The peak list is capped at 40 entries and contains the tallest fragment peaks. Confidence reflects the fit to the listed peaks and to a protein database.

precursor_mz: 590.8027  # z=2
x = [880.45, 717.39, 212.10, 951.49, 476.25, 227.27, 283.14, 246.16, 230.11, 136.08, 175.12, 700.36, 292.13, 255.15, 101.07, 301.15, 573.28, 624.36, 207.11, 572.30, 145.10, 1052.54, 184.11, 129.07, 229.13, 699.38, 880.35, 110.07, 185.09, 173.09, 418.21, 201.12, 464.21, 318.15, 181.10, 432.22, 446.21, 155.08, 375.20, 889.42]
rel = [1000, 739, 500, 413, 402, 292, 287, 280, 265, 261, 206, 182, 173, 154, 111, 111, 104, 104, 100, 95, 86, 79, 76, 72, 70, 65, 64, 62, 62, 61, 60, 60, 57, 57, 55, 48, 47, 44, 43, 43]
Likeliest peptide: GATAYQITEAR
Match confidence: 0.99
Could also be: nothing close
Explained intensity: 80%
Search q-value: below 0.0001
Measured neutral mass: 1179.591 Da
Assignments: a2 (101.07); b2 (129.07); Imm-Y (136.08); internal AT-CO (145.10); internal AT-H2O (155.08); internal AT (173.09); y1 (175.12); b3-H2O (212.10); y2-NH3 (229.13); b3 (230.11); y2 (246.16); b4-H2O (283.14); internal YQ (292.13); b4 (301.15); y3 (375.20); y7-NH3²⁺ (432.22); b5-H2O (446.21); b5 (464.21); y4 (476.25); y6-H2O (699.38); y6-NH3 (700.36); y6 (717.39); y7 (880.45); y8 (951.49); y9 (1052.54)

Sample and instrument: Cleaved with trypsin. Fragmentation was done with HCD.